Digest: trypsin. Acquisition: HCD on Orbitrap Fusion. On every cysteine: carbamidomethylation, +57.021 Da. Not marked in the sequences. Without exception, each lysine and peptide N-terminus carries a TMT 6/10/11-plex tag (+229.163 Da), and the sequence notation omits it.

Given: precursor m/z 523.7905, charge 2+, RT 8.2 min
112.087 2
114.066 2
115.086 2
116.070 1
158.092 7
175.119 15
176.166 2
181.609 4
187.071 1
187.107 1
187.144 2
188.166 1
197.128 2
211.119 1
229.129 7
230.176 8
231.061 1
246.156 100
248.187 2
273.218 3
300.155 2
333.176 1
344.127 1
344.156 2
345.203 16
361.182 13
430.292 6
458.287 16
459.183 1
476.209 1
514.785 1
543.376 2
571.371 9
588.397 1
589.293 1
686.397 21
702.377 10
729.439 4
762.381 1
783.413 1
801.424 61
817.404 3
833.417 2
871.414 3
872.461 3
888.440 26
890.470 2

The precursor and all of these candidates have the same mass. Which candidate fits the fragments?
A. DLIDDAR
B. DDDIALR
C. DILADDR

A (DLIDDAR). In terms of matched b and y ions, the counts are 12 for A, 4 for B and 8 for C.

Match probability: 99%
Fragment assignments:
  112.087 imm. R-NH3
  158.092 y1-NH3+
  175.119 y1+
  187.071 internal DA
  229.129 y2-NH3+
  231.061 internal DD
  246.156 y2+
  344.156 y3-NH3+
  345.203 b1+
  361.182 y3+
  430.292 a2+
  458.287 b2+
  459.183 y4-NH3+
  476.209 y4+
  514.785 precursor-H2O++
  543.376 a3+
  571.371 b3+
  589.293 y5+
  686.397 b4+
  702.377 y6+
  783.413 b5-H2O+
  801.424 b5+
  872.461 b6+